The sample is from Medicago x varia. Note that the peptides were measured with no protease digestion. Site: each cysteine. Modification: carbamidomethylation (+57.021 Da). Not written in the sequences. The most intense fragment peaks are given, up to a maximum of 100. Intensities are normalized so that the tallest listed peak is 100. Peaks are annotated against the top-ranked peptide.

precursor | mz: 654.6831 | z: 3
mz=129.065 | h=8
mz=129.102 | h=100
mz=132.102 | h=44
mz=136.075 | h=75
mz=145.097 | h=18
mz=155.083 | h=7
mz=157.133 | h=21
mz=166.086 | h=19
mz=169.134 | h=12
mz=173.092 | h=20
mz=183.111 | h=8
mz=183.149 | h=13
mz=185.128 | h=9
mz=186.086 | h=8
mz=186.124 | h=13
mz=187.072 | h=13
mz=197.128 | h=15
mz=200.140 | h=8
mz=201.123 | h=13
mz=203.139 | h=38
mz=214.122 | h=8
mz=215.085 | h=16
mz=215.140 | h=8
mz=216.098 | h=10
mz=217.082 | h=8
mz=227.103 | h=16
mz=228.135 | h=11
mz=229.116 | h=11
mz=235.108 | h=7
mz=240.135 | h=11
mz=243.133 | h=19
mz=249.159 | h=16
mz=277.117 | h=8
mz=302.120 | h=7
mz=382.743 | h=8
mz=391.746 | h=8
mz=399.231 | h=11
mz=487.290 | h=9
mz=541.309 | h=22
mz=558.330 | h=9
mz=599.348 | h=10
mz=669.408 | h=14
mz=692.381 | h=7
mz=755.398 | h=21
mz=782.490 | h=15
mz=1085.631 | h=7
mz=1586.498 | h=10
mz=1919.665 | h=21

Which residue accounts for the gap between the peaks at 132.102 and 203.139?
Peak-to-peak difference 71.037; matches alanine (A), residue mass 71.037.

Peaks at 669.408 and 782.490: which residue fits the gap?
Taking the difference yields 113.082, in agreement with leucine or isoleucine (L/I), residue mass 113.084.

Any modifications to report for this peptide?
The answer is no.

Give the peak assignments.
132.102 = y1+, 203.139 = y2+, 243.133 = b2+, 399.231 = b3+, 541.309 = b5+, 669.408 = b6+, 782.490 = b7+, 391.746 = b7++, 599.348 = b11++, 692.381 = b13++, 185.128 = y2-H2O+, 382.743 = b7-H2O++, 755.398 = b15-H2O++, 215.140 = a2+

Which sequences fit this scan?
LERAAKLSSQLGEGSMTAL (almost certain, 99%)

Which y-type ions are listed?
y1 and y2.

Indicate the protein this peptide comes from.
ATP synthase subunit alpha (atpA, A0A0Y0TSI2, Medicago sativa), residues 299 to 317; the same sequence is also encoded elsewhere (other genes: 1).